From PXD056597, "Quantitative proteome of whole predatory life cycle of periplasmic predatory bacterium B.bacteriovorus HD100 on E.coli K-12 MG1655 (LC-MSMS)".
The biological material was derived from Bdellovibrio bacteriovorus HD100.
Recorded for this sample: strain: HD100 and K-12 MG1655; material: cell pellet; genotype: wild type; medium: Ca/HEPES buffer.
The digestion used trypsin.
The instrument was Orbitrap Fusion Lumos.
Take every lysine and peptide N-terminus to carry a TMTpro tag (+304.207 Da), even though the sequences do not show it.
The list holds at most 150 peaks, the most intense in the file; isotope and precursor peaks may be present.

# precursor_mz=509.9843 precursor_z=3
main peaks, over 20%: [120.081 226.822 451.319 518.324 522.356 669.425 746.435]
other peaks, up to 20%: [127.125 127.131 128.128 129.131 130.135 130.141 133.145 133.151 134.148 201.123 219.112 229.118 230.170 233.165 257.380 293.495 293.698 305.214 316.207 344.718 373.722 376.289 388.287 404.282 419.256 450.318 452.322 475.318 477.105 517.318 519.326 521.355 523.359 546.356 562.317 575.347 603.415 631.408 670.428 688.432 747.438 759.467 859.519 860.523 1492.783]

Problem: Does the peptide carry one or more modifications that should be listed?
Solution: Modifications to report: none.

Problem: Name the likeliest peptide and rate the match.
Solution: VNIDIFAK
Reliability: high
Alternative assignments: VNIDLFAK (very low)
These differ only by I and L, which have the same mass.

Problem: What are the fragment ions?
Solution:
451.319: y1+
522.356: y2+
669.425: y3+
404.282: b1+
518.324: b2+
631.408: b3+
746.435: b4+
859.519: b5+
376.289: a1+
603.415: a3+
201.123: int ID-CO
219.112: int FA
229.118: int ID
120.081: immonium F
305.214: intact tag
127.125: reporter ion
127.131: reporter ion
128.128: reporter ion
129.131: reporter ion
130.135: reporter ion
130.141: reporter ion
133.145: reporter ion
133.151: reporter ion
134.148: reporter ion
452.322: y1+ M+1
519.326: b2+ M+1
523.359: y2+ M+1
670.428: y3+ M+1
747.438: b4+ M+1
860.523: b5+ M+1

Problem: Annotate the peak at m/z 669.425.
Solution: The peak at m/z 669.425 comes from y3+, that is, the last 3 residues (FAK), charge 1+.